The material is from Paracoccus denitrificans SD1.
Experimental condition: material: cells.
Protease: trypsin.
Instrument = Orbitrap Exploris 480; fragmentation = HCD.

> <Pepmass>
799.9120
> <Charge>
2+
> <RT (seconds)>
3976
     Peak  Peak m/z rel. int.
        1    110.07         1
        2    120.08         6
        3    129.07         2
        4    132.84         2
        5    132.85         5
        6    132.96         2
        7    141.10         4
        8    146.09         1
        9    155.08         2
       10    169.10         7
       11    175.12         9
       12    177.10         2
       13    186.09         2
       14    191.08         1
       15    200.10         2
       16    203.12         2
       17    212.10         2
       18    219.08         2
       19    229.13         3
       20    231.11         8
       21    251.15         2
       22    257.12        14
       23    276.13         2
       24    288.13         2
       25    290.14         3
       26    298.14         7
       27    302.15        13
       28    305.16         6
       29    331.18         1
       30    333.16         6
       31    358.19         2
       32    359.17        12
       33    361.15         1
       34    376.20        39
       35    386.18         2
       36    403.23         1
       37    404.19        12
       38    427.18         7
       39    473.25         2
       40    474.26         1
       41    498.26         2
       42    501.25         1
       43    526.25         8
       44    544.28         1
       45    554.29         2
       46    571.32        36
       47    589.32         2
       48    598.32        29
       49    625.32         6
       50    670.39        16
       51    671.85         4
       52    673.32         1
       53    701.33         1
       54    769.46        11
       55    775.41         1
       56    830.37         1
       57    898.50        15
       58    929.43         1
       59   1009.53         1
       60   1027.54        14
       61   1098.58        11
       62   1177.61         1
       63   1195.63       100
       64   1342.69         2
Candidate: AGAGFPAEEVVPAIDR
Confidence: confident
Not ruled out: n/a
Molecular formula: C71H111N19O23 | Calculated monoisotopic mass: 1597.8100 Da | Bonds covered: 14 of 15 | Protein match: Nitrite/sulfite reductase, hemoprotein beta-component, ferrodoxin domain protein (Pden_0655, A1AZS3) | Organism: Paracoccus denitrificans | Neutral mass: 1597.809 Da
Annotation:
m/z 175.12: y1
m/z 290.14: y2
m/z 403.23: y3
m/z 474.26: y4
m/z 571.32: y5
m/z 670.39: y6
m/z 769.46: y7
m/z 898.50: y8
m/z 1027.54: y9
m/z 1098.58: y10
m/z 1195.63: y11
m/z 598.32: y11^2+
m/z 671.85: y12^2+
m/z 129.07: b2
m/z 200.10: b3
m/z 257.12: b4
m/z 404.19: b5
m/z 501.25: b6
m/z 701.33: b8
m/z 830.37: b9
m/z 929.43: b10
m/z 554.29: y5-NH3
m/z 1009.53: y9-H2O
m/z 1177.61: y11-H2O
m/z 589.32: y11-H2O^2+
m/z 386.18: b5-H2O
m/z 229.13: a4
m/z 376.20: a5
m/z 473.25: a6
m/z 141.10: int(PA-CO)
m/z 169.10: int(PA)
m/z 186.09: int(GAG)
m/z 276.13: int(AGF)
m/z 298.14: int(PAE)
m/z 302.15: int(GFP)
m/z 333.16: int(GAGF)
m/z 427.18: int(PAEE)
m/z 526.25: int(PAEEV)
m/z 625.32: int(PAEEVV)
m/z 120.08: F immonium